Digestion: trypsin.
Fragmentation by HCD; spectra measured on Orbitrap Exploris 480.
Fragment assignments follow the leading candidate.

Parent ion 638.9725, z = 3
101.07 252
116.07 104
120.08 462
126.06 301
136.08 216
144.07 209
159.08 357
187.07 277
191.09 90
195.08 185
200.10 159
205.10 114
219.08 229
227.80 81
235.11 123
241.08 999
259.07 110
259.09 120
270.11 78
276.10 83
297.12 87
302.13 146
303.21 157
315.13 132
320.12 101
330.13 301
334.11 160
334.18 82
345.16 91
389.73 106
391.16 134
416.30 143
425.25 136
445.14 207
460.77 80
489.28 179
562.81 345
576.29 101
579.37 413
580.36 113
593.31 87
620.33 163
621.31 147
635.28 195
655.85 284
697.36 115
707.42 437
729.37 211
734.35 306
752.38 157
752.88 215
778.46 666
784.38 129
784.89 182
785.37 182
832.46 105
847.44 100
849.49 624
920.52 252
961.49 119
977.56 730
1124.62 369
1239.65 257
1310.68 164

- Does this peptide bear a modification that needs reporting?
  Yes; acetylation on the N-terminus and oxidation on M5.

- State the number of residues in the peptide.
  It contains 17 residues.

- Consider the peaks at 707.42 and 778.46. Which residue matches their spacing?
  The step is 71.04; alanine (A) has residue mass 71.04 and matches it.

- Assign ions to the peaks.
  [(303.21, "y2"), (416.30, "y3"), (579.37, "y4"), (707.42, "y5"), (778.46, "y6"), (389.73, "y6 2+"), (849.49, "y7"), (425.25, "y7 2+"), (920.52, "y8"), (460.77, "y8 2+"), (977.56, "y9"), (489.28, "y9 2+"), (1124.62, "y10"), (562.81, "y10 2+"), (1239.65, "y11"), (620.33, "y11 2+"), (1310.68, "y12"), (655.85, "y12 2+"), (729.37, "y13 2+"), (144.07, "b1"), (259.09, "b2"), (330.13, "b3"), (832.46, "y7-NH3"), (697.36, "y13-CH4SO 2+"), (784.38, "y14-H2O 2+"), (784.89, "y14-NH3 2+"), (241.08, "b2-H2O"), (116.07, "a1"), (302.13, "a3"), (159.08, "internal-DA-CO"), (187.07, "internal-DA"), (191.09, "internal-M(ox)A-CO"), (200.10, "internal-AQ"), (205.10, "internal-FG"), (219.08, "internal-M(ox)A"), (276.10, "internal-QM(ox)"), (315.13, "internal-DAQ"), (320.12, "internal-DFG"), (334.11, "internal-M(ox)AD"), (391.16, "internal-ADFG"), (101.07, "immonium Q"), (120.08, "immonium F"), (136.08, "immonium Y")]

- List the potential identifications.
  (ac)-TDAQM(ox)ADFGAAAQYLRK
Chance of being right: 0.99

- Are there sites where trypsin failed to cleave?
  Number missed: 1, directly after R16.

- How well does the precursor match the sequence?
  The mass error is +0.8 ppm, as the calculated m/z is 638.9720.